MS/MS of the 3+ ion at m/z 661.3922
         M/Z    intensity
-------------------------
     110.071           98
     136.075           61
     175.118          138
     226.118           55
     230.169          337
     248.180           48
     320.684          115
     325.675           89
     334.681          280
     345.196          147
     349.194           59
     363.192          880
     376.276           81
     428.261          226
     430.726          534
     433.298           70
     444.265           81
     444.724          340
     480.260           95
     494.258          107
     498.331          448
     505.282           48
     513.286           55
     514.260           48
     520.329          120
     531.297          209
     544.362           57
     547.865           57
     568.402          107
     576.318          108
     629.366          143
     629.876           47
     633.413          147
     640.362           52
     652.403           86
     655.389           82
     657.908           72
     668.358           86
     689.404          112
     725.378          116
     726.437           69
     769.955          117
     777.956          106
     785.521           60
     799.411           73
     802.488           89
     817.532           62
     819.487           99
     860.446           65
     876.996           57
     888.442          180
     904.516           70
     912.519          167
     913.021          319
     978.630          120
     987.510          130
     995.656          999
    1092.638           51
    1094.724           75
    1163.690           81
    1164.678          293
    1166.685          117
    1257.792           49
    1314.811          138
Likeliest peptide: (+229.16)-DVSHGYVPIK(+229.16)PGVR, 99%
PTMs: a TMT 6/10/11-plex tag on the N-terminus and a TMT 6/10/11-plex tag on K10
Formula: C85[13C]8H150N22[15N]2O23
Precursor mass error: +1.7 ppm
Matched intensity: 65%
Source protein: AB hydrolase-1 domain-containing protein (EPHX2, A0ABI7ZL20)
Protein positions: 235-248
Taxon: Felis catus
Neutral mass: 1981.155 Da
Order taken from the database: P8-I9, P11-V13
Peak assignments: imm(H) at 110.071, imm(Y) at 136.075, y1 at 175.118, tag ion at 230.169, b4-18^2 at 325.675, b4^2 at 334.681, b1 at 345.196, b5^2 at 363.192, y4 at 428.261, b2 at 444.265, b6^2 at 444.724, b7^2 at 494.258, y7^2 at 498.331, b3-18 at 513.286, b3 at 531.297, y8^2 at 547.865, int PIK(+229.16) at 568.402, a4 at 640.362, parent-18^3 at 655.389, y10^2 at 657.908, b4 at 668.358, b5 at 725.378, y11^2 at 726.437, y12^2 at 769.955, b10^2 at 777.956, y5 at 785.521, y13^2 at 819.487, a6 at 860.446, b6 at 888.442, y7-17 at 978.630, b7 at 987.510, y7 at 995.656, y8 at 1094.724, y9 at 1257.792, y10 at 1314.811

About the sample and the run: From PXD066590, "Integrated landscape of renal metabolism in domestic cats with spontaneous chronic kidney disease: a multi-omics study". The biological material was derived from Felis catus. Conditions of this sample: material: kidney cortex. For digestion, trypsin was used. Instrument: Orbitrap Fusion Lumos.